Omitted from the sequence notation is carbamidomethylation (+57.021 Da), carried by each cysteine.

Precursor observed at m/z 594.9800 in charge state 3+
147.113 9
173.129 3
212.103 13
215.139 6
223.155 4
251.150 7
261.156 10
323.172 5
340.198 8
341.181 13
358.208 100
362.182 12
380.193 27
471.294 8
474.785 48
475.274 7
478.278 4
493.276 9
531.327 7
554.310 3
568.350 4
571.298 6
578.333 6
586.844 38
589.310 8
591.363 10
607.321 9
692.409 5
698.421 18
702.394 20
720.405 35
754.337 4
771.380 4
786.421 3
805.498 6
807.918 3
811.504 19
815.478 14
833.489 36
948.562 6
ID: APACLYPHVEVLQGTK, probability 60%
Assignments: 147.113 y1, 554.310 y10(2+), 571.298 y15(3+), 589.310 prec-NH3(3+), 807.918 y14(2+)

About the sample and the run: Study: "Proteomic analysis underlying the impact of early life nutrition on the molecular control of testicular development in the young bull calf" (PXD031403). The sample was prepared from Bos taurus. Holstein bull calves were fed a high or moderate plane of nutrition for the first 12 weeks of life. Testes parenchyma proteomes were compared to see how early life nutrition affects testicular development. Conditions of this sample: material: testes parenchyma. Digestion was done with trypsin. Note that the data were acquired on Q Exactive with HCD fragmentation.